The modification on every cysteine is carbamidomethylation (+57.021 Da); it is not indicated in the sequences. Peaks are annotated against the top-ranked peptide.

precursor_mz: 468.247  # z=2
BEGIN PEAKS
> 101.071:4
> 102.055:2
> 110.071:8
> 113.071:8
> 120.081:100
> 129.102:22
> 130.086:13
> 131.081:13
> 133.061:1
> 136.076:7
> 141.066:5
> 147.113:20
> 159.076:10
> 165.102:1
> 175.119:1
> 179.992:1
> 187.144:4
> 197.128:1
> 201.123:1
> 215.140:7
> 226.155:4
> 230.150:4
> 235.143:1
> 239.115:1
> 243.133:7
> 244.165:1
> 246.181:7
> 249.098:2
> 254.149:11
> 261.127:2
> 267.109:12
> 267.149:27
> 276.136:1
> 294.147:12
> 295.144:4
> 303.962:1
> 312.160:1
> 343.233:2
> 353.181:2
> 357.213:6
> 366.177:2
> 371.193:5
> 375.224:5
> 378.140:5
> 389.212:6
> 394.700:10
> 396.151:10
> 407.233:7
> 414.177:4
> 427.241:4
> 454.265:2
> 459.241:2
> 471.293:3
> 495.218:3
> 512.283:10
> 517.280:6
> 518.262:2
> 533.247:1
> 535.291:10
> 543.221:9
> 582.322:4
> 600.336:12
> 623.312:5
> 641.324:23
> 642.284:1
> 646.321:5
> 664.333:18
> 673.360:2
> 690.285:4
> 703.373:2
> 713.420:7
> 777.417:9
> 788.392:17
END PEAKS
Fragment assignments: y1 +K (147.113); y2 +M(ox) (294.147); y3 +I (407.233); y4 +Q (535.291); y5 +E (664.333); y6 +L (777.417); y6++ (389.212); b2 +GT (159.076); y1-H2O (129.102); y1-NH3 (130.086); y2-CH4SO (230.150); y2-H2O (276.136); y3-CH4SO (343.233); y4-CH4SO (471.293); y4-H2O (517.280); y4-NH3 (518.262); y5-CH4SO (600.336); y5-H2O (646.321); y6-CH4SO (713.420); y6-CH4SO++ (357.213); b2-H2O (141.066); b3-H2O (254.149); a2 (131.081); a3 (244.165); prec-H2O++ (459.241); int. LEQ-H2O (353.181); int. LEQ (371.193); imm. Q (101.071); imm. E (102.055)
Match: GTLEQIM(ox)K (99%)
PTMs: oxidation on M7
Monoisotopic mass: 934.4794 Da
Measured neutral mass: 934.479 Da
Looks chimeric with: FFEHEVK [z=2] - y2 (246.181); b2 (295.144); y3 (375.224); y4 (512.283); y5 (641.324); b5 (690.285); y6 (788.392)

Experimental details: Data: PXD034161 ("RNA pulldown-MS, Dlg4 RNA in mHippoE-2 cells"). In terms of species, the sample is from Mus musculus. The sample: strain: mHippoE-2; material: hippocampal cell line lysate; extract: RNA pulldown, streptavidin-agarose, biotin elution. Digestion was done with trypsin. Analysis was carried out on Q Exactive HF.